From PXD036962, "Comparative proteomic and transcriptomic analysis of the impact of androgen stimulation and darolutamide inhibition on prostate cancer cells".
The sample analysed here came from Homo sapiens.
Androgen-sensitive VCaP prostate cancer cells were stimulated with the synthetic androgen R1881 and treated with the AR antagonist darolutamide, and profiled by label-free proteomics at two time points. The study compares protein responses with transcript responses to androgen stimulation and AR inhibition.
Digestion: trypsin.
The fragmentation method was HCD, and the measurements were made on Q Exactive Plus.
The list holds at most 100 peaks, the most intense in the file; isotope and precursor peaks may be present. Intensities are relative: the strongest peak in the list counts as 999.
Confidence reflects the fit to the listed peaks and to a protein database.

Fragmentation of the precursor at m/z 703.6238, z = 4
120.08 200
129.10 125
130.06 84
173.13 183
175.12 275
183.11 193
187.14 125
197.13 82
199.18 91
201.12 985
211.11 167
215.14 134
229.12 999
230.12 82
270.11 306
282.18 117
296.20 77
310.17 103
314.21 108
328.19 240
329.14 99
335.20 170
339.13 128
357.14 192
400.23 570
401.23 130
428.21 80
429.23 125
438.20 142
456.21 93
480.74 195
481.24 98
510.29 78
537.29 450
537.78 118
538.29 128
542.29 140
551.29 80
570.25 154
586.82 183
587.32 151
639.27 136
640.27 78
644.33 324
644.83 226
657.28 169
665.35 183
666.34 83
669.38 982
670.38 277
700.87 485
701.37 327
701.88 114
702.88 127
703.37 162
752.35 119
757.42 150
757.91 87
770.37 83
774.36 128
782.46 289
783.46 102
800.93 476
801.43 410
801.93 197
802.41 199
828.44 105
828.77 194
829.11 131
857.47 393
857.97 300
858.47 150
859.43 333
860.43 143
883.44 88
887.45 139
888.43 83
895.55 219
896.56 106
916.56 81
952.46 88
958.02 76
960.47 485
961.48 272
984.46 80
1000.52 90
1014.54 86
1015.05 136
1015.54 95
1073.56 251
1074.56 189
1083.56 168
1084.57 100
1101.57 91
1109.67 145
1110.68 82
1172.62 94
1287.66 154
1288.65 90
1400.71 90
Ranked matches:
1. EVVPGDSVNSLLSILDVITGHQHPQR via the M+1 peak (prob. 75%)
2. EVVPGDSVN(+0.98)SLLSILDVITGHQHPQR (prob. 15%)
The 1 Da shift has two readings: isotope or deamidation.
Source protein: Patatin-like phospholipase domain-containing protein 6 (PNPLA6, Q8IY17); Organism: Homo sapiens
Ions assigned for the leading candidate: 175.12 y1, 187.14 int IT-CO, 197.13 int VP, 201.12 a2, 211.11 b2-H2O, 215.14 int IT, 229.12 b2, 230.12 b2 M+1, 270.11 int PGD, 296.20 int VVP, 310.17 b3-H2O, 314.21 int SLL, 328.19 b3, 357.14 int PGDS, 400.23 y3, 401.23 y3 M+1, 429.23 int SILD, 456.21 int PGDSV, 480.74 y8²⁺, 481.24 y8²⁺ M+1, 537.29 y4, 538.29 y4 M+1, 570.25 int PGDSVN, 586.82 y10²⁺, 587.32 y10²⁺ M+1, 644.33 y11²⁺, 644.83 y11²⁺ M+1, 665.35 y5, 700.87 y12²⁺, 701.37 y12²⁺ M+1, 701.88 y12²⁺ M+2, 703.37 prec⁴⁺, 757.42 y13²⁺, 800.93 y14²⁺, 801.43 y14²⁺ M+1, 801.93 y14²⁺ M+2, 802.41 y6, 828.44 y23³⁺, 828.77 y23³⁺ M+1, 829.11 y23³⁺ M+2, 857.47 y15²⁺, 857.97 y15²⁺ M+1, 858.47 y15²⁺ M+2, 859.43 y7, 860.43 y7 M+1, 960.47 y8, 961.48 y8 M+1, 984.46 b10, 1014.54 y18²⁺, 1073.56 y9, 1074.56 y9 M+1, 1172.62 y10, 1287.66 y11